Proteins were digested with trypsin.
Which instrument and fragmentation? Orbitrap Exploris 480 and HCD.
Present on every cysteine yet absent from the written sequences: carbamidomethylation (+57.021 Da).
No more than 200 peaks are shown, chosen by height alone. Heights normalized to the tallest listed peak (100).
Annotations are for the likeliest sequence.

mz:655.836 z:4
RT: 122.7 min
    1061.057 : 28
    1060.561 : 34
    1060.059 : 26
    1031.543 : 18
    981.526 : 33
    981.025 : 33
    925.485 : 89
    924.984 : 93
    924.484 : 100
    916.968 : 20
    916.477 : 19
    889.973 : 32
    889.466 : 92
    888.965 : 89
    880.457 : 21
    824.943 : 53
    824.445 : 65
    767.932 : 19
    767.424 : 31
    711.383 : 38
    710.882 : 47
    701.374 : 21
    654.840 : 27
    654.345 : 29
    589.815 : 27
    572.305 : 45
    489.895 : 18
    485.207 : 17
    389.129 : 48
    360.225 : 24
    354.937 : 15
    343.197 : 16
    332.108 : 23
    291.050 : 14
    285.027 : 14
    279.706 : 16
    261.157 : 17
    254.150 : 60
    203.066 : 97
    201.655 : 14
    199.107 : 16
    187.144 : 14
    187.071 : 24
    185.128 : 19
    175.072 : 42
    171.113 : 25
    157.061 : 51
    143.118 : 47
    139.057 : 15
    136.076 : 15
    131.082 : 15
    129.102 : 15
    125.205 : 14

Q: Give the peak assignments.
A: y2 +NK at 261.16, y2++ at 131.08, y3 +V at 360.23, y5 +PD at 572.31, y10++ at 589.82, y12++ +LE at 710.88, y13++ +L at 767.42, y14++ +N at 824.45, y15++ +E at 888.97, y16++ +A at 924.48, y17++ +L at 981.03, y18++ +T at 1031.54, y19++ +G at 1060.06, b2 +SD at 203.07, b3 +E at 332.11, b4 +G at 389.13, y1-H2O at 129.10, y3-NH3 at 343.20, y15-NH3++ at 880.46, a2 at 175.07, internal-GI-CO at 143.12, internal-GI at 171.11, internal-LA at 185.13, internal-EG at 187.07, y12++ M+1 at 711.38, y13++ M+1 at 767.93, y14++ M+1 at 824.94, y15++ M+1 at 889.47, y15++ M+2 at 889.97, y16++ M+1 at 924.98, y16++ M+2 at 925.49, y17++ M+1 at 981.53, y19++ M+1 at 1060.56, y19++ M+2 at 1061.06

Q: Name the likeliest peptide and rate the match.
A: SDEGIGTLAENLLEALREHPDVNK
How sure: 99%
Competing matches: none

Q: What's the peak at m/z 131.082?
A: m/z 131.082 is assigned as y2++, that is, the last 2 residues (NK), charge 2+.